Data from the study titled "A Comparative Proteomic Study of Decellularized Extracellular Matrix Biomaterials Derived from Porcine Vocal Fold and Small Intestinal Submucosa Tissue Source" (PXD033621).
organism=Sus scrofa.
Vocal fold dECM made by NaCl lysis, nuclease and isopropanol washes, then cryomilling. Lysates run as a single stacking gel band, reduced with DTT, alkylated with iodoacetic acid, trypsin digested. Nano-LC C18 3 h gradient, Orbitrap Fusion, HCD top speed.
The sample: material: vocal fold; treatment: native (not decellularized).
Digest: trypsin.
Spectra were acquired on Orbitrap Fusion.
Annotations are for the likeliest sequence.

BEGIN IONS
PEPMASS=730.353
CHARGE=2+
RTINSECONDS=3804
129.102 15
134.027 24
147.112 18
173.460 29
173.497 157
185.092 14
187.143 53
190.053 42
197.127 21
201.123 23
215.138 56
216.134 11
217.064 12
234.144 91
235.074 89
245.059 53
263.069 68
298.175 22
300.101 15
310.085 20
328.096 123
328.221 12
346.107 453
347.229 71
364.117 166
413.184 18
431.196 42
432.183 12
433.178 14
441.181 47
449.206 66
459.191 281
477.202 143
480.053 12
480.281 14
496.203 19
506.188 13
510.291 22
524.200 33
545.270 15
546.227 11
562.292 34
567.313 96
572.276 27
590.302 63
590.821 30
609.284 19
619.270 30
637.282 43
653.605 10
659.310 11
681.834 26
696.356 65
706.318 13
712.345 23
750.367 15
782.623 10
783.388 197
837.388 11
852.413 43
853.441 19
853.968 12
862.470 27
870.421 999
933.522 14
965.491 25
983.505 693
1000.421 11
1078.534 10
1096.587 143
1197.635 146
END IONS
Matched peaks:
y1: 147.112
y2: 234.144
y3: 347.229
y4: 510.291
y5: 567.313
y6: 696.356
y7: 783.388
y8: 870.421
y9: 983.505
y10: 1096.587
y11: 1197.635
b2: 263.069
b3: 364.117
b4: 477.202
y1-H2O: 129.102
y2-H2O: 216.134
y8-H2O: 852.413
y9-H2O: 965.491
b2-H2O: 245.059
b3-H2O: 346.107
b4-H2O: 459.191
b5-H2O: 572.276
b6-H2O: 659.310
a1: 134.027
a2: 235.074
a4: 449.206
TL-CO internal: 187.143
TL-H2O internal: 197.127
IS internal: 201.123
TL internal: 215.138
TLI internal: 328.221
Potential peptides:
- C[Carboxymethyl]TTLISSEGYISK: 99%
Modified residues: carboxymethylation on C1; Monoisotopic mass: 1458.6912 Da; Matched intensity: 79%; Bond coverage: 11 of 12; Order taken from the database: C1-T2